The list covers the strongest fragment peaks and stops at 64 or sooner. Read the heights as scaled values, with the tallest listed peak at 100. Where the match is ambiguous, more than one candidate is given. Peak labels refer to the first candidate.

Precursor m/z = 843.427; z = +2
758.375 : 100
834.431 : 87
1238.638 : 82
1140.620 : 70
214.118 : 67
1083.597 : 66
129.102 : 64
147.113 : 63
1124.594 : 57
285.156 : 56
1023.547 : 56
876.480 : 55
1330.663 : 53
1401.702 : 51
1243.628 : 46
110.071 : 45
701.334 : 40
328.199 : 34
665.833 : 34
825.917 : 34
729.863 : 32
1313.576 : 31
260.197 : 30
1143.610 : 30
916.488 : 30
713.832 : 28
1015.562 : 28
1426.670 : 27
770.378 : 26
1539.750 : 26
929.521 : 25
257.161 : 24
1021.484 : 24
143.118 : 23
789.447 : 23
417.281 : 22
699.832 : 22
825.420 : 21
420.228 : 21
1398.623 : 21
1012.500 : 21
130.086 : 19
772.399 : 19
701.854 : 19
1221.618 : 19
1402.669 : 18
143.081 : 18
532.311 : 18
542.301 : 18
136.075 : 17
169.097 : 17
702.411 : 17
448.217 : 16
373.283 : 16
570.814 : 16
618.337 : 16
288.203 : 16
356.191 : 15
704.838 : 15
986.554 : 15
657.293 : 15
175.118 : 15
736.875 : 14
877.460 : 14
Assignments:
  147.11 y1
  260.20 y2
  373.28 y3
  929.52 y8
  986.55 y9
  1083.60 y10
  542.30 y10^2
  1140.62 y11
  570.81 y11^2
  1243.63 y12
  1330.66 y13
  665.83 y13^2
  1401.70 y14
  729.86 y15^2
  758.38 y16^2
  285.16 b4
  356.19 b5
  1313.58 b15
  657.29 b15^2
  1426.67 b16
  713.83 b16^2
  1539.75 b17
  770.38 b17^2
  129.10 y1-18
  130.09 y1-17
  143.12 a2
  257.16 a4
  328.20 a5
  834.43 parent-18^2
Likeliest peptide: GLGGASCGPGPMGRDIIK 99%
Mods: none; Backbone bonds with an ion: 12 of 17; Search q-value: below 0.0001; Source protein: beta-galactosidase (Amuc_0824, B2UQC2); Location: 1069-1086; Organism: Akkermansia muciniphila; Measured neutral mass: 1684.839 Da; Residues whose order the peaks leave open: G1-L2, P11-D15

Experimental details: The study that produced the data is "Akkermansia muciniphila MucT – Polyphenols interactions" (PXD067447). organism=Akkermansia muciniphila ATCC BAA-835. Recorded for this sample: strain: MucT (ATCC BAA-835); material: cells; medium: basal medium; treatment: vehicle control; time: 21 h. Digestion: trypsin. Mass spectrometer: Orbitrap Exploris 480. Fragmentation method: HCD.